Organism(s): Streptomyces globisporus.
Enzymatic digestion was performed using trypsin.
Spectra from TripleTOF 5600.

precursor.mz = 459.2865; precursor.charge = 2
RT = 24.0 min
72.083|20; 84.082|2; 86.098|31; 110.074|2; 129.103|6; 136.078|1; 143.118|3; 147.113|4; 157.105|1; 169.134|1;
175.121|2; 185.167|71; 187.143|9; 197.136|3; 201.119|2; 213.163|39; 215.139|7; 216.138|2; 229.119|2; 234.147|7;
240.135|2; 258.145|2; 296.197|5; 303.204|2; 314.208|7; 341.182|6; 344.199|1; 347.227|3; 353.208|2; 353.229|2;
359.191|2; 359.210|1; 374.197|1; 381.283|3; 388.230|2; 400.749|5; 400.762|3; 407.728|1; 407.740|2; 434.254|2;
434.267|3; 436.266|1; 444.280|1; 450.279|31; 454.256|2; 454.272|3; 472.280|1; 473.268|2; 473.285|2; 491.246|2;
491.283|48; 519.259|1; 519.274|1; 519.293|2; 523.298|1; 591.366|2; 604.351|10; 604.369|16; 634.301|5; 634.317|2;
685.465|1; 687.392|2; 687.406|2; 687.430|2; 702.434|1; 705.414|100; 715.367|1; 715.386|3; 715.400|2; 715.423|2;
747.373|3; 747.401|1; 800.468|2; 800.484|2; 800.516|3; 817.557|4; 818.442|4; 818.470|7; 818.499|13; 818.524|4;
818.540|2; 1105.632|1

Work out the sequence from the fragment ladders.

With a charge of 2+, the precursor at m/z 459.2865 amounts to 916.558 Da as a neutral molecule.

y ions read from the C-terminal end; the starting point is water plus a proton (19.018):
y1 147.113: +128.095 = K
y2 234.147: +87.034 = S
y3 347.227: +113.080 = L/I
y4 434.267: +87.040 = S
y5 491.283: +57.016 = G
y6 604.369: +113.086 = L/I
y7 705.414: +101.045 = T
y8 818.499: +113.085 = L/I
How far from the last y ion to MH+? 99.07 = V

From a start of one proton (1.007), the b ions read from the N-terminal end:
b2 213.163: +212.156 = tentatively L/I + V, order unknown
b3 314.208: +101.045 = T

The peptide in the match is VLTIGSLSK, at 916.559 Da by calculation. The steps do not tell L from I, so the letters chosen there are not shown by the ladders.

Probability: 99%
Annotated peaks:
y_7: 705.41
a_2: 185.17
y_5: 491.28
b_2: 213.16
precursor-H2O 2+: 450.28
imm. L/I: 86.10
imm. V: 72.08
y_6: 604.37
y_8: 818.50
int(LT-CO): 187.14
y_2: 234.15
int(LT): 215.14
b_3: 314.21
y_1-H2O: 129.10
y_8-H2O 2+: 400.75
b_3-H2O: 296.20
y_1: 147.11
y_4: 434.27
y_3: 347.23
y_7 2+: 353.21
imm. K-NH3: 84.08
y_7-H2O: 687.41
y_2-H2O: 216.14
int(IGS-H2O): 240.14
int(TIGS): 359.19
int(IGS): 258.15
y_5-H2O: 473.27
y_8-H2O: 800.48
y_7-H2O 2+: 344.20